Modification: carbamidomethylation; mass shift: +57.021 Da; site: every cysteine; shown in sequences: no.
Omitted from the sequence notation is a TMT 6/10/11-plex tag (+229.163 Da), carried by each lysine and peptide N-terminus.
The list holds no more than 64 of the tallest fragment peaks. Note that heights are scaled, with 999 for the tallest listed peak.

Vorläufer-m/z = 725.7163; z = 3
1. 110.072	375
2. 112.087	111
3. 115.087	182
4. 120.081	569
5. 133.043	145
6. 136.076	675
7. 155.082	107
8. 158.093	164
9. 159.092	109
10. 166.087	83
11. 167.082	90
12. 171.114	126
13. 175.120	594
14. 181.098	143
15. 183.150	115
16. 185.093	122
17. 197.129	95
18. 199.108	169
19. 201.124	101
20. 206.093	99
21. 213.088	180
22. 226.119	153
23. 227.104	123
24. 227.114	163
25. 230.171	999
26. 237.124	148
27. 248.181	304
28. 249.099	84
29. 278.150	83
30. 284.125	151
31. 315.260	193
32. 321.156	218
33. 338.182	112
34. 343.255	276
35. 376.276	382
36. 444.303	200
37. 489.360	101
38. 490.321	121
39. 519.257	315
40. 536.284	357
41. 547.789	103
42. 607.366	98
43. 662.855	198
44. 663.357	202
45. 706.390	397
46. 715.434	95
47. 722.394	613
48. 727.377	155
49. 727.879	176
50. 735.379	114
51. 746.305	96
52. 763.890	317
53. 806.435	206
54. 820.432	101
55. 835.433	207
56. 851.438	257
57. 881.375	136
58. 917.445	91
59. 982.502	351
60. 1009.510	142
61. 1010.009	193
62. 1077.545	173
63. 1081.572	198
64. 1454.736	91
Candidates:
  LTYN(+0.98)ESRVFEGIPTYR: firm
Modified residues: deamidation on N4
Chemical formula: C96[13C]4H152N23[15N]O30
Precursor mass error: +2.8 ppm
Intensity explained: 66%
From protein: Scavenger receptor class B member 1 (Scarb1, Q61009)
Position in protein: 285-300
Residues whose order the peaks leave open: S6-R7, P13-T14
Fragment matches:
175.120: y1
338.182: y2
536.284: y4
706.390: y6
835.433: y7
982.502: y8
1081.572: y9
662.855: y11(2+)
727.377: y12(2+)
343.255: b1
444.303: b2
607.366: b3
722.394: b4
851.438: b5
547.789: b7(2+)
735.379: b10(2+)
763.890: b11(2+)
820.432: b12(2+)
158.093: y1-NH3
321.156: y2-NH3
519.257: y4-NH3
1077.545: b7-NH3
315.260: a1
171.114: int GI
181.098: int PT-H2O
199.108: int PT
112.087: imm(R-NH3)
120.081: imm(F)
136.076: imm(Y)
230.171: intact tag
663.357: y11(2+) 13C
727.879: y12(2+) 13C

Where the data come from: The sample derives from Mus musculus. The sample: strain: C57BL/6J; material: pancreatic islets.